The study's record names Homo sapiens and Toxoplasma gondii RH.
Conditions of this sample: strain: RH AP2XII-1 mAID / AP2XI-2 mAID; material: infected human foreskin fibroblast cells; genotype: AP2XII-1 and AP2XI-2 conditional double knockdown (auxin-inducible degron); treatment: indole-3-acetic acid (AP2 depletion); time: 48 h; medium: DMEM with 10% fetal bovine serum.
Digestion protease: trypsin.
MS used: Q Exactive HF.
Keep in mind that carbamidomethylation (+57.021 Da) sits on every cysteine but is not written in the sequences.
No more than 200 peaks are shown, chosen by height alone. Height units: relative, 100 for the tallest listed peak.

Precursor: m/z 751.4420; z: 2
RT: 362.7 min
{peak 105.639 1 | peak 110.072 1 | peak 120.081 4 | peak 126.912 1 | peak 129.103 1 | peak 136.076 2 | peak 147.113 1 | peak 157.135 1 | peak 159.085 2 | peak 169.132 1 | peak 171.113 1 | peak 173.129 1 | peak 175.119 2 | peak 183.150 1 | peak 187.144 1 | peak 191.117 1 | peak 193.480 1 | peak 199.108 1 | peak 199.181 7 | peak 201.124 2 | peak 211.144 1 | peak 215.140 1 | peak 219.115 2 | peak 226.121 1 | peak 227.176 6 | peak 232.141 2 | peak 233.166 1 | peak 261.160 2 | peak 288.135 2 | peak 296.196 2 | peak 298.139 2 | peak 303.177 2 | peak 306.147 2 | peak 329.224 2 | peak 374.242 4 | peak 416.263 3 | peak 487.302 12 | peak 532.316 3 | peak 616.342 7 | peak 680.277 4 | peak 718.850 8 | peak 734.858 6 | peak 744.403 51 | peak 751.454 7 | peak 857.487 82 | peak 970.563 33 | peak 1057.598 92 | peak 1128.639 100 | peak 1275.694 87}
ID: LLFASLLQEALAGR, probability 99%
Modified residues: none; Chemical formula: C69H116N18O19; Calculated mass: 1500.8664 Da; Error: +2.0 ppm; Intensity explained: 92%; Backbone bonds with an ion: 12 of 13; Protein match: Uncharacterized protein (BN1205_101570, A0A125YGK2); Position in protein: 250-263; Protein's organism: Toxoplasma gondii; Neutral mass: 1500.869 Da
Identified fragments: [(120.081, "Imm-F"), (173.129, "int(SL-CO)"), (175.119, "y1"), (191.117, "int(FA-CO)"), (199.181, "a2"), (201.124, "int(SL)"), (219.115, "int(FA)"), (227.176, "b2"), (232.141, "y2"), (233.166, "int(LF-CO)"), (261.160, "int(LF)"), (288.135, "int(FAS-H2O)"), (303.177, "y3"), (306.147, "int(FAS)"), (374.242, "b3"), (416.263, "y4"), (487.302, "y5"), (532.316, "b5"), (616.342, "y6"), (744.403, "y7"), (857.487, "y8"), (970.563, "y9"), (1057.598, "y10"), (1128.639, "y11"), (1275.694, "y12")]